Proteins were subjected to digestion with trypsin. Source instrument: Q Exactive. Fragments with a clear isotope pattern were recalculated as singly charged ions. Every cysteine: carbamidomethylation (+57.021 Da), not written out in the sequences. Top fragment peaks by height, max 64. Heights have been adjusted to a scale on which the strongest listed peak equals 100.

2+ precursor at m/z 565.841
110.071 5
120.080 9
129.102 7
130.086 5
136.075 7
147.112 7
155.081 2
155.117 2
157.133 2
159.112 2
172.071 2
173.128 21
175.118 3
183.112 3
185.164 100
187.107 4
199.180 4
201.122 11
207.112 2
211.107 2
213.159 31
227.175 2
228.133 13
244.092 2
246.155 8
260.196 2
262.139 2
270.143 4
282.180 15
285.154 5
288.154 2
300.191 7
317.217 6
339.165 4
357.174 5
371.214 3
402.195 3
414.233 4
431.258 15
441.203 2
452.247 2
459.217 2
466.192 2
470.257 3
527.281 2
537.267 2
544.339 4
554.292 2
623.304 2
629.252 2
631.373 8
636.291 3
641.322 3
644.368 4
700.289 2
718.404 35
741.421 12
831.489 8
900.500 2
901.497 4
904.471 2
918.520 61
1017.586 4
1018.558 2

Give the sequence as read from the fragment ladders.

At charge 2+, a precursor m/z of 565.841 gives a neutral mass of 1129.667 Da.

The y ladder begins at 19.018 (water plus a proton) and is read from the C-terminus:
y1 147.112: +128.094 = K
y2 260.196: +113.084 = L/I
y3 317.217: +57.021 = G
y4 431.258: +114.041 = N
y5 544.339: +113.081 = L/I
y6 631.373: +87.034 = S
y7 718.404: +87.031 = S
y8 831.489: +113.085 = L/I
y9 918.520: +87.031 = S
y10 1017.586: +99.066 = V
Intact peptide (MH+) less the final y ion: 113.09 = L/I

b ions in order from the N-terminus, measured from a proton (1.007):
b2 213.159: +212.152 = a mass that would fit L/I + V
b3 300.191: +87.032 = S

For the matched peptide, IVSISSINGLK, the calculated mass is 1129.671 Da. These steps cannot tell L from I.

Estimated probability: 0.99
Matched peaks: 185.164 a2, 918.520 y9, 718.404 y7, 213.159 b2, 173.128 SI-CO internal, 431.258 y4, 282.180 b3-H2O, 228.133 IN internal, 201.122 SI internal, 631.373 y6, 831.489 y8, 147.112 y1, 129.102 y1-H2O, 300.191 b3, 317.217 y3, 130.086 y1-NH3, 285.154 ING internal, 901.497 y9-NH3, 270.143 SIS-H2O internal, 414.233 y4-NH3, 544.339 y5, 1017.586 y10, 187.107 VS internal, 402.195 SSIN internal, 183.112 SI-H2O internal, 172.071 NG internal, 159.112 VS-CO internal, 260.196 y2, 288.154 SIS internal